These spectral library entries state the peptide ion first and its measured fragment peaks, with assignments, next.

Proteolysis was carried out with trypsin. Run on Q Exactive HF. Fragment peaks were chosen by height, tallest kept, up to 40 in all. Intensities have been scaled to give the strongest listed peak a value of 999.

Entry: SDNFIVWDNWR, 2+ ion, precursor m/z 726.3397
120.081 <597> <imm(F)>
136.076 <170>
147.076 <161>
154.122 <161>
157.061 <127>
157.134 <138>
159.092 <312> <imm(W)>
171.076 <170>
171.148 <135>
172.134 <153>
175.071 <116> <a2>
175.119 <342> <y1>
183.149 <182>
187.144 <459>
203.067 <325> <b2>
215.139 <248>
234.124 <287> <internal NF-CO>
243.134 <300>
262.118 <143> <internal NF>
300.119 <137>
317.110 <550> <b3>
325.229 <240>
326.173 <165>
327.263 <148>
344.175 <156> <y2-NH3>
375.202 <184> <internal NFI>
419.154 <212>
436.182 <293> <a4>
458.217 <120> <y3-NH3>
464.178 <271> <b4>
475.240 <721> <y3>
532.237 <181>
590.267 <287> <y4>
708.296 <176>
759.323 <128> <y5-NH3>
776.345 <691> <y5>
875.415 <999> <y6>
943.570 <364>
988.503 <522> <y7>
1019.490 <118>
Estimated probability: 99%

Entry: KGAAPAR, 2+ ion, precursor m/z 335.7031
120.081 <33>
129.102 <325>
130.051 <22>
130.087 <22>
136.076 <59>
141.102 <25>
143.118 <26>
147.077 <47>
149.023 <31>
155.120 <25>
156.077 <23>
175.119 <80> <y1>
186.124 <26> <b2>
211.099 <25>
211.119 <104>
218.488 <25>
226.119 <27>
228.145 <42> <y2-H2O>
237.132 <28>
244.129 <346>
253.131 <39>
264.384 <22>
264.620 <21>
265.091 <37>
271.186 <48>
272.173 <26>
282.157 <23>
283.100 <39>
299.183 <177>
343.207 <24> <y3>
383.206 <47>
387.826 <25>
396.236 <31> <y4-H2O>
414.246 <88> <y4>
469.418 <23>
471.268 <276>
525.275 <70> <y6-NH3>
542.304 <999> <y6>
552.290 <62>
Estimated probability: 98%